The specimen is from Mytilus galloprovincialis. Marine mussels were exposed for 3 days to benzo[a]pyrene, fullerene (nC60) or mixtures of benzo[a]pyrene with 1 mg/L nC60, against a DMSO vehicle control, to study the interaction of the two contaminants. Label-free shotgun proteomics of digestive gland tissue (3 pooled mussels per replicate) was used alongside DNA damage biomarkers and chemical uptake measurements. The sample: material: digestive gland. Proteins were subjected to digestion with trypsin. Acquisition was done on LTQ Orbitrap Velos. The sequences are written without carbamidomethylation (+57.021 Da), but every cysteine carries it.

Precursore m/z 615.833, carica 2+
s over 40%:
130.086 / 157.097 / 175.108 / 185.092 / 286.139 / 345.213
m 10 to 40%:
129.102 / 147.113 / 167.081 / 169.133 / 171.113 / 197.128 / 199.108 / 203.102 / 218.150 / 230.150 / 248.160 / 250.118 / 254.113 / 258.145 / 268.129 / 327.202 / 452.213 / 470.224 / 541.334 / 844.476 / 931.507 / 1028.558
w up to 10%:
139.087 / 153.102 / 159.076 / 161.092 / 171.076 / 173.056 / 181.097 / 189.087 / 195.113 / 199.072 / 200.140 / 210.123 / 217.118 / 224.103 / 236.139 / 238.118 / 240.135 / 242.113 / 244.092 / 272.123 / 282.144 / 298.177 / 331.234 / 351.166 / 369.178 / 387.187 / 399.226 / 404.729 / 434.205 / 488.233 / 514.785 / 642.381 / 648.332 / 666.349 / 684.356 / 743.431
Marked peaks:
147.113,y1
248.160,y2
345.213,y3
541.334,y5
642.381,y6
743.431,y7
844.476,y8
931.507,y9
1028.558,y10
514.785,y10^2
203.102,b2
387.187,b4
488.233,b5
129.102,y1-H2O
130.086,y1-NH3
230.150,y2-H2O
327.202,y3-H2O
185.092,b2-H2O
282.144,b3-H2O
369.178,b4-H2O
470.224,b5-H2O
175.108,a2
161.092,internal ST-CO
169.133,internal PV-CO
171.076,internal ST-H2O
171.113,internal TP-CO
181.097,internal TP-H2O
189.087,internal ST
197.128,internal PV
199.108,internal TP
268.129,internal TPS-H2O
286.139,internal TPS
298.177,internal TPV
399.226,internal TTPV
ID: TTPSTTTPVPTK [99%]
Taxon: Mytilus galloprovincialis | Stretches of unproven order: P8-V9